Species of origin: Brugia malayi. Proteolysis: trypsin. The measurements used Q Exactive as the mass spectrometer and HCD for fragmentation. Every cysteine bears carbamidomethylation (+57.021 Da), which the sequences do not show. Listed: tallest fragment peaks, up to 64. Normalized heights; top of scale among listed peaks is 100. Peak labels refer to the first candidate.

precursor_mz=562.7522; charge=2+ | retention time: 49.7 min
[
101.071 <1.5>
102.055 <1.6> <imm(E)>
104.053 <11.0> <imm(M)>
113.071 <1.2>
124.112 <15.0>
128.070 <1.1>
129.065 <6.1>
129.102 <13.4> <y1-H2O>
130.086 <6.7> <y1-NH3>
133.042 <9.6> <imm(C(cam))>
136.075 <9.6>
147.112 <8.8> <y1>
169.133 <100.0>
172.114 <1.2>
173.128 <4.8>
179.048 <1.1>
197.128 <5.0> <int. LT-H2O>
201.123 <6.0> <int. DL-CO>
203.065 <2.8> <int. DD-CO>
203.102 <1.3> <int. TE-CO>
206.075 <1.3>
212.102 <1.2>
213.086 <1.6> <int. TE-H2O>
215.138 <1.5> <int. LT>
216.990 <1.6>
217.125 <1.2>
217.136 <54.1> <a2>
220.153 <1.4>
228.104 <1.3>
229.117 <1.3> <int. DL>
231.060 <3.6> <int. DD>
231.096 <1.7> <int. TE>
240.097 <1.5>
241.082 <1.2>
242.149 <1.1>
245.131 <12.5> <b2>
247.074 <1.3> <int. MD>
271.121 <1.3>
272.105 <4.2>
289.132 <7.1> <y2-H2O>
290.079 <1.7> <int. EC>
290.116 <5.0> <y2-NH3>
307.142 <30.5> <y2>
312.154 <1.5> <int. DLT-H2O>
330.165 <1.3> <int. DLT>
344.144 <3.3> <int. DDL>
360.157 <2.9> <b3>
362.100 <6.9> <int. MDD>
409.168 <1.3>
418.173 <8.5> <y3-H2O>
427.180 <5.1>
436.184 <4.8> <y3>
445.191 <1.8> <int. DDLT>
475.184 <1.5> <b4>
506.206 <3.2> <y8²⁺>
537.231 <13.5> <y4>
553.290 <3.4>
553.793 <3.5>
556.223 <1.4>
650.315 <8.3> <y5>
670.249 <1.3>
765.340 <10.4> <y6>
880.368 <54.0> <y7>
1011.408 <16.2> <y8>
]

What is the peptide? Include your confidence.
LMDDLTECK
Confidence in the match: 99%
Next best: none found

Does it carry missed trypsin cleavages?
Missed cleavages: none.

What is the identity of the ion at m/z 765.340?
Ion y6 is the peak at m/z 765.340: the last 6 residues (DLTECK), charge 1+.

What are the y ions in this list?
y1, y2, y3, y4, y5, y6, y7 and y8.